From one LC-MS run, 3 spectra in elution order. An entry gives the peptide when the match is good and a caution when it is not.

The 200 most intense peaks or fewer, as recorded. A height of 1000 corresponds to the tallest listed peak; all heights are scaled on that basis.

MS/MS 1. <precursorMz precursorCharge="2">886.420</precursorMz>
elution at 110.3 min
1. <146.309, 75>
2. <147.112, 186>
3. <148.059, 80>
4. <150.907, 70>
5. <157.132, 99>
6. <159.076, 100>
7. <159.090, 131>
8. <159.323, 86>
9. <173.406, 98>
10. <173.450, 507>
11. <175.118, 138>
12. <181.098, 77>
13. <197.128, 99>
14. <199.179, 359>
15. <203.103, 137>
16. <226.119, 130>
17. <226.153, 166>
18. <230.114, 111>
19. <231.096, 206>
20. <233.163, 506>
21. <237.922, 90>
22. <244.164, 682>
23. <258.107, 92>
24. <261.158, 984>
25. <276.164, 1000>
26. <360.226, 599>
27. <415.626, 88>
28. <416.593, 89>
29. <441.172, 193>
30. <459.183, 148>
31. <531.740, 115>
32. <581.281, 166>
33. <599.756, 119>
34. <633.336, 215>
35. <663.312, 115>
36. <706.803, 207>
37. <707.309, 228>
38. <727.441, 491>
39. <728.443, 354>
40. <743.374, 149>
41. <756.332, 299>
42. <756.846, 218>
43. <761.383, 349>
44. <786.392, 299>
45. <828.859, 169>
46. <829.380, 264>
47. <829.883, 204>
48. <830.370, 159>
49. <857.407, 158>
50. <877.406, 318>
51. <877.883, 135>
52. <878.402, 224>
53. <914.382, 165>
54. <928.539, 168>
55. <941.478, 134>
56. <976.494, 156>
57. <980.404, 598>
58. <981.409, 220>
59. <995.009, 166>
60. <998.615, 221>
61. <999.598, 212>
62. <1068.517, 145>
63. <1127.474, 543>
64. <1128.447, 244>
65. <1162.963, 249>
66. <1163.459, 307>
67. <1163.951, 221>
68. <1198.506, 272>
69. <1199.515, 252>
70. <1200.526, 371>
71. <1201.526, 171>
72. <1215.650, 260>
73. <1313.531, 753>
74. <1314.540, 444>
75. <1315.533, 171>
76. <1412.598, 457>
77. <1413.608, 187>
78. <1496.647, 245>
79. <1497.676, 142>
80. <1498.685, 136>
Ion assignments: 175.118 [y1 +R] | 276.164 [y2 +T] | 980.404 [y8] | 1127.474 [y9 +F] | 1198.506 [y10 +A] | 599.756 [y10^2+] | 1313.531 [y11 +D] | 1412.598 [y12 +V] | 706.803 [y12^2+] | 756.332 [y13^2+ +V] | 261.158 [b2 +LF] | 360.226 [b3 +V] | 1496.647 [b13] | 233.163 [a2] | 877.406 [precursor-H2O^2+] | 707.309 [y12^2+ isotope] | 981.409 [y8 isotope] | 1199.515 [y10 isotope] | 1200.526 [y10 2nd isotope] | 1201.526 [y10 3rd isotope] | 1314.540 [y11 isotope] | 1315.533 [y11 2nd isotope] | 1413.608 [y12 isotope]
Sequences that fit:
1) LFVVDAFC[+58.0055]GANK[+58.0055]DTR (30%)

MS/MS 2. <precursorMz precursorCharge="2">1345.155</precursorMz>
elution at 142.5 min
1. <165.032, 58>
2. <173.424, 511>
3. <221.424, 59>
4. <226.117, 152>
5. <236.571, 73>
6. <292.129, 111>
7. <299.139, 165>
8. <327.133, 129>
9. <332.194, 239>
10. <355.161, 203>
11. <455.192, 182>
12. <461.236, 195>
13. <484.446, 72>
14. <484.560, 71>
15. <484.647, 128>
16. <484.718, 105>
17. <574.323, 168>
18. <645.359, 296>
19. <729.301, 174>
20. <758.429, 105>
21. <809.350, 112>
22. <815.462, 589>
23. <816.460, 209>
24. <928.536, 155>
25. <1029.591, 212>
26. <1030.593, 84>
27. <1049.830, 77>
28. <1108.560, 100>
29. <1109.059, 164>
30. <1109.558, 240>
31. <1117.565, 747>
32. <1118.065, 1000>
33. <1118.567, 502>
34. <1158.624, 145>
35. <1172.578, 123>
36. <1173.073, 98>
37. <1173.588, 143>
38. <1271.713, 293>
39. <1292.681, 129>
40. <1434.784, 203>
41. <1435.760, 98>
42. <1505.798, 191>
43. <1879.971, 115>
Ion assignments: 332.194 [y4] | 461.236 [y5 +E] | 574.323 [y6 +I] | 645.359 [y7 +A] | 758.429 [y8 +L] | 815.462 [y9 +G] | 928.536 [y10 +I] | 1029.591 [y11 +T] | 1158.624 [y12 +E] | 1271.713 [y13 +L] | 1434.784 [y14 +Y] | 1505.798 [y15 +A] | 1879.971 [y19] | 1117.565 [y22^2+ +PQE] | 327.133 [b2 +YY] | 455.192 [b3 +Q] | 809.350 [b6 +PQE] | 1108.560 [y22-H2O^2+] | 1109.059 [y22-NH3^2+] | 1172.578 [y23-H2O^2+] | 299.139 [a2] | 226.117 [int QP] | 292.129 [int YQ] | 355.161 [int PQE] | 816.460 [y9 isotope] | 1030.593 [y11 isotope] | 1109.558 [y22-NH3^2+ isotope] | 1118.065 [y22^2+ isotope] | 1118.567 [y22^2+ 2nd isotope] | 1173.073 [y23-H2O^2+ isotope]
Sequences that fit:
1) YYQPQEGTTDAYLETIGLAIEGGAK picked at isotope +1 (99%)
Residues whose order the peaks leave open: P4-E6, G7-D10, G22-K25

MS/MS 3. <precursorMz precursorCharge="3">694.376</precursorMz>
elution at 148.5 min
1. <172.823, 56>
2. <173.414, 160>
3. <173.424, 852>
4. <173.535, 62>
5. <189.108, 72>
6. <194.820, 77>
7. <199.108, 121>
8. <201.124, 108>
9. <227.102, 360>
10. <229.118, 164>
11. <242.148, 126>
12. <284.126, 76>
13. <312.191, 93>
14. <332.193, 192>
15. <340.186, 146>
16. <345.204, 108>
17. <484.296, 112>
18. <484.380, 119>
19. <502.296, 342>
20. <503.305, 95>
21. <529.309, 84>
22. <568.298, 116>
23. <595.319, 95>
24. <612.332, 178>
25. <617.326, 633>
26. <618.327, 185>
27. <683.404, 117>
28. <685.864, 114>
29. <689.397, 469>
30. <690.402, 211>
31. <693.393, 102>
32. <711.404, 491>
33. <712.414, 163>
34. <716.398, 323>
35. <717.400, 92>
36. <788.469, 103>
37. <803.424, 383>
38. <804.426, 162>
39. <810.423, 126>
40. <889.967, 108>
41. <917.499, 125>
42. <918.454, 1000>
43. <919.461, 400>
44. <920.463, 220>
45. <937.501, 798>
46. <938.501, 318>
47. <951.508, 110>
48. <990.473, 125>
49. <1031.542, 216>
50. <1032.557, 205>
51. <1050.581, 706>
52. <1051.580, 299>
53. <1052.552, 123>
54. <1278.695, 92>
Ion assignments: 332.193 [y3 +NAK] | 502.296 [y5 +GL] | 617.326 [y6 +D] | 716.398 [y7 +V] | 803.424 [y8 +S] | 918.454 [y9 +D] | 1031.542 [y10 +I] | 685.864 [y13^2+ +PEI] | 612.332 [b5] | 711.404 [b6 +V] | 937.501 [b8 +PE] | 1050.581 [b9 +I] | 1278.695 [b11 +ID] | 201.124 [y2-NH3] | 810.423 [b15-NH3^2+] | 683.404 [a6] | 199.108 [int PE-CO] | 227.102 [int PE] | 229.118 [int ID] | 340.186 [int PEI] | 568.298 [int PEIID] | 618.327 [y6 isotope] | 717.400 [y7 isotope] | 804.426 [y8 isotope] | 919.461 [y9 isotope] | 920.463 [y9 2nd isotope] | 938.501 [b8 isotope] | 1051.580 [b9 isotope]
Sequences that fit:
1) [Formyl]-KIDQVVPEIIDSVDGLNAK (50%)

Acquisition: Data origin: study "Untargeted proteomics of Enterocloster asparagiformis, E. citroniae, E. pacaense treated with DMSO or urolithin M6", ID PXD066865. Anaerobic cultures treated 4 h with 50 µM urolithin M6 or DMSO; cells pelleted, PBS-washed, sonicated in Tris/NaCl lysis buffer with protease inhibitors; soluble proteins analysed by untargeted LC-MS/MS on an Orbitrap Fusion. The sample: material: cell lysate; treatment: vehicle (DMSO); time: 4 h. The enzyme used for digestion was trypsin. Run on Orbitrap Fusion.